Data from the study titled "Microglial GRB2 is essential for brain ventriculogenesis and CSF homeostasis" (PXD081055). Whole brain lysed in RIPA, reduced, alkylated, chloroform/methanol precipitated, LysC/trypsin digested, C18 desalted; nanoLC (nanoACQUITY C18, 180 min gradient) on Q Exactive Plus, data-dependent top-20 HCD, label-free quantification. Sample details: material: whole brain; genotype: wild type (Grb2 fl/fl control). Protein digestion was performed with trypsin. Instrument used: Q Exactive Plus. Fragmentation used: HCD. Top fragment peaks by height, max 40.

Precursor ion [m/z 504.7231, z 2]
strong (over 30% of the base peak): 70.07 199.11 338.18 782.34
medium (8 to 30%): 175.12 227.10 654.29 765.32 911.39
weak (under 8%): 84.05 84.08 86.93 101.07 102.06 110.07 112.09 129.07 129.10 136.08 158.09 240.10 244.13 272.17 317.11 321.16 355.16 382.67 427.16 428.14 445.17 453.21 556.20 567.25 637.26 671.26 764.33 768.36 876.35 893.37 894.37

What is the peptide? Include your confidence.
PEQSNDYR (prob. 99%)

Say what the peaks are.
mz,ion
175.12,y1+
338.18,y2+
453.21,y3+
567.25,y4+
654.29,y5+
782.34,y6+
911.39,y7+
227.10,b2+
355.16,b3+
671.26,b6+
158.09,y1-NH3+
321.16,y2-NH3+
637.26,y5-NH3+
764.33,y6-H2O+
765.32,y6-NH3+
382.67,y6-H2O++
893.37,y7-H2O+
894.37,y7-NH3+
199.11,a2+
317.11,SND internal
445.17,QSND internal
70.07,immonium P
84.05,immonium E-H2O
101.07,immonium Q
102.06,immonium E
112.09,immonium R-NH3
136.08,immonium Y

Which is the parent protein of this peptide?
GTP-binding protein Di-Ras1 (Diras1, Q91Z61), residues 2 to 9; it is shared, with other genes numbering 1.